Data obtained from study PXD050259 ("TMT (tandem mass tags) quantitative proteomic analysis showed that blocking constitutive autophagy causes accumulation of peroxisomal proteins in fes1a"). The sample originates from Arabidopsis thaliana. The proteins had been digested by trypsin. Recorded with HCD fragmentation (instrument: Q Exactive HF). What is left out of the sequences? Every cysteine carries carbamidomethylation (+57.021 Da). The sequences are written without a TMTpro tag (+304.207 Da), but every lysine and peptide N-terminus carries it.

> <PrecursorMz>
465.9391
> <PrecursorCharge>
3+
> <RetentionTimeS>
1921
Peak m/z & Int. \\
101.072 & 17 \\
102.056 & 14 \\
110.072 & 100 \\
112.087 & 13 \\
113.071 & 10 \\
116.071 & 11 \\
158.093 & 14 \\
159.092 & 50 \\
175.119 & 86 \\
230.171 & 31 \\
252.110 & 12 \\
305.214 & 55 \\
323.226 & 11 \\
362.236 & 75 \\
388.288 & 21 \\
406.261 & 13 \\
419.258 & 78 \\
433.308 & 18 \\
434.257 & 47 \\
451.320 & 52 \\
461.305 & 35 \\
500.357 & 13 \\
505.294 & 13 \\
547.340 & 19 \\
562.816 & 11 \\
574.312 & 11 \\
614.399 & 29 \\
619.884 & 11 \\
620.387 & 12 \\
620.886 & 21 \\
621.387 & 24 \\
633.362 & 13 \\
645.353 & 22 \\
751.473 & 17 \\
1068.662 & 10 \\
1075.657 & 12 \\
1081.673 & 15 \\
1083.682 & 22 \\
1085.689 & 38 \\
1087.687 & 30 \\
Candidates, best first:
* NPEHNVLLR (prob. 99%)
Molecular formula: C55[13C]7H103N17[15N]2O17 | Intensity explained: 38% | Bond coverage: 5 of 8 | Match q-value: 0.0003 | Precursor neutral mass: 1394.795 Da | Stretches of unproven order: P2-E3, V6-L8
Fragment ions: imm E (102.056), imm H (110.072), imm R-NH3 (112.087), y1-NH3 (158.093), y1 (175.119), cleaved tag (305.214), b1 (419.258), y4 (500.357), y5 (614.399), b3 (645.353)